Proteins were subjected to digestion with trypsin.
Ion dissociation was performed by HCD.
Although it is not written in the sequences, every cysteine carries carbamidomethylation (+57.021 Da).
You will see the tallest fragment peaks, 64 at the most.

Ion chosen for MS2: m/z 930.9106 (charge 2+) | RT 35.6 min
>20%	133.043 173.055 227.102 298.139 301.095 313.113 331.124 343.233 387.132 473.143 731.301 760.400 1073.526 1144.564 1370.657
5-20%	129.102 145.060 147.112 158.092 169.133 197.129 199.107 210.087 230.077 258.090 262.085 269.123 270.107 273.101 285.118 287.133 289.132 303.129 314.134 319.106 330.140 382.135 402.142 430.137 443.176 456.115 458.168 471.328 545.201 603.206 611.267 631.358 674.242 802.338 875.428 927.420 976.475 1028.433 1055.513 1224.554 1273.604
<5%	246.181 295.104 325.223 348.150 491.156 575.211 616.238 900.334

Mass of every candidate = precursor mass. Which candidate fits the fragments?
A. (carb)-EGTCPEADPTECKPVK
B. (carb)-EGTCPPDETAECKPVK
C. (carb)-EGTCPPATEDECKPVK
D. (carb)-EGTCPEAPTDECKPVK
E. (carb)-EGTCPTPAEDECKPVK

Option D. b and y ions that find a matching peak: 14 for A, 12 for B, 13 for C, 16 for D and 13 for E.

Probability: 0.99
Fragment matches: 147.112 [y1 +K], 246.181 [y2 +V], 343.233 [y3 +P], 471.328 [y4 +K], 631.358 [y5 +C], 760.400 [y6 +E], 875.428 [y7 +D], 976.475 [y8 +T], 1073.526 [y9 +P], 1144.564 [y10 +A], 1273.604 [y11 +E], 1370.657 [y12 +P], 173.055 [b1 +(carb)-E], 230.077 [b2 +G], 331.124 [b3 +T], 491.156 [b4 +C], 129.102 [y1-H2O], 325.223 [y3-H2O], 1055.513 [y9-H2O], 313.113 [b3-H2O], 473.143 [b4-H2O], 145.060 [a1], 303.129 [a3], 169.133 [internal PV-CO], 197.129 [internal PV], 199.107 [internal PT], 227.102 [internal PE], 258.090 [internal CP], 262.085 [internal TC], 289.132 [internal CK], 298.139 [internal PEA], 301.095 [internal GTC-H2O], 314.134 [internal PTD], 319.106 [internal GTC], 387.132 [internal CPE], 443.176 [internal PTDE], 458.168 [internal CPEA], 603.206 [internal PTDEC], 611.267 [internal PEAPTD], 731.301 [internal PTDECK], 133.043 [imm C(cam)]